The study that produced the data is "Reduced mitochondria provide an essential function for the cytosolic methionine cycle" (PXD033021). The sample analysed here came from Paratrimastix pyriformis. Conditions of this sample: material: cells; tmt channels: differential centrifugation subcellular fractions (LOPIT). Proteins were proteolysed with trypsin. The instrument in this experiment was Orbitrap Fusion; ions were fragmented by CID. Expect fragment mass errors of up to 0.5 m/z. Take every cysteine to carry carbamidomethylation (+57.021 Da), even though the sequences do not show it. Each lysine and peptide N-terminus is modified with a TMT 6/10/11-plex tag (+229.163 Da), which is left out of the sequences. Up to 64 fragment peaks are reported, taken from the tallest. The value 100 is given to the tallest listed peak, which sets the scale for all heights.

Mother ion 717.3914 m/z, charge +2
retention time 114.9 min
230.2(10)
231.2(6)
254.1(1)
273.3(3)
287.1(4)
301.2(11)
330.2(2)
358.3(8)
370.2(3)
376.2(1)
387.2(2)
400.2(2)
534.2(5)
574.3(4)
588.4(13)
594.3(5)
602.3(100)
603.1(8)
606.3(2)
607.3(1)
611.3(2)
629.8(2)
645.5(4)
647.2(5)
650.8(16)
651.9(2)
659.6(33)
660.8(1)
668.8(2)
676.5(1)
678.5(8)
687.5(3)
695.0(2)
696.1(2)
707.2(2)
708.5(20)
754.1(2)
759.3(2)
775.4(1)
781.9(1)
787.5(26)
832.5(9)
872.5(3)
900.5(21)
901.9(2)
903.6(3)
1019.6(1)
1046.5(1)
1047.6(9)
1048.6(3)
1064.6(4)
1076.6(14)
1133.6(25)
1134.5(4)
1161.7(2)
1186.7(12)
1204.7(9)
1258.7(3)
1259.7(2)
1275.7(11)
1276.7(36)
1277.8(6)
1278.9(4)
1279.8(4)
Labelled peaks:
602.3 → b4 or b9^2
659.6 → b5
787.5 → b6
1133.6 → y10
900.5 → b7
708.5 → p-H2O^2
650.8 → b10^2
1076.6 → y9
1186.7 → b9-NH3
301.2 → b1
1047.6 → b8
832.5 → y7
358.3 → b2
647.2 → y5
534.2 → y4
1134.5 → y10 M+1
370.2 → y3-NH3
273.3 → a1
872.5 → a7
1048.6 → b8 M+1
330.2 → a2
660.8 → b5 M+1
Assignment: AGPFGQIFRPD
Assignment confidence: very strong
Chemical formula: C64[13C]4H101N16[15N]O17; Calculated monoisotopic mass: 1432.7666 Da; Precursor mass error: +1.2 ppm; Share of listed intensity explained: 65%; Bonds covered: 8 of 10; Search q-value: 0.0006; Neutral mass: 1432.768 Da; Order taken from the database: P3-F4, R9-P10